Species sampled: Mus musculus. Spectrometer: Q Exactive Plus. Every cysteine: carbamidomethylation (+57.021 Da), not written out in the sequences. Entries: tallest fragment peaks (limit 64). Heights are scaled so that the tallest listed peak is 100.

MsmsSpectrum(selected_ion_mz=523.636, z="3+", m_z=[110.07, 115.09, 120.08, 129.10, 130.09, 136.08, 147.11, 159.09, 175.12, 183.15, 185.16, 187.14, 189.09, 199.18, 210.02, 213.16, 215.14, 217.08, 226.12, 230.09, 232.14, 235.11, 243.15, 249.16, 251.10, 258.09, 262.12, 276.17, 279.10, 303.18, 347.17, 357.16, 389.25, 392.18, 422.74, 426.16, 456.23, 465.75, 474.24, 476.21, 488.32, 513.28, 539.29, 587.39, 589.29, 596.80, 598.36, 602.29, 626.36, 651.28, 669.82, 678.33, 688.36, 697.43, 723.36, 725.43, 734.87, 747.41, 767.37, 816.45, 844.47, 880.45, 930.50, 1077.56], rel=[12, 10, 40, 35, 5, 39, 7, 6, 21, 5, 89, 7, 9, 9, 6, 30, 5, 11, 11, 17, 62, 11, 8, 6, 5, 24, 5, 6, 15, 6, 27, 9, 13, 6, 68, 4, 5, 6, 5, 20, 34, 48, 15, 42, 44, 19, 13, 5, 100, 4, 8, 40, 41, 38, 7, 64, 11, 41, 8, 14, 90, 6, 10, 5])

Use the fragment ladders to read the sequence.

The precursor m/z of 523.636 at charge 3+ translates to a neutral mass of 1567.886 Da.

The y-ion series, read from the C-terminus, with a start of 19.018 (water plus a proton):
y1 175.12: +156.10 = R
y2 276.17: +101.05 = T
y3 389.25: +113.08 = L/I
y4 488.32: +99.07 = V
y5 587.39: +99.07 = V
y6 747.41: +160.02 = C(+57.02)
y7 844.47: +97.06 = P
What is left from the last y ion to MH+: 724.42 = a gap, left open

b ladder, starting at 1.007 for a proton, read from the N-terminus:
b? 513.28: +512.27 = a gap, left open
b? 626.36: +113.08 = L/I
b? 725.43: +99.07 = V

These steps get as far as <512.27>LVPCVVLTR, leaving the gaps open. Any L could be I.

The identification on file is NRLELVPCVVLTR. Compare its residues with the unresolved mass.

Gap 512.27 -> NRLE (512.271)
Total: 1567.887 Da calculated, 1567.886 Da from the precursor.

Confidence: 0.99
Peak annotations:
- y1, 175.12
- int(LV-CO), 185.16
- int(LT-CO), 187.14
- int(LV), 213.16
- int(LT), 215.14
- int(PC-CO), 230.09
- int(PC), 258.09
- y2, 276.17
- int(VPC), 357.16
- y3, 389.25
- y7^2, 422.74
- int(VPCV), 456.23
- y4, 488.32
- b4, 513.28
- y5, 587.39
- a5, 598.36
- b5, 626.36
- a6, 697.43
- b6, 725.43
- y6, 747.41
- y7, 844.47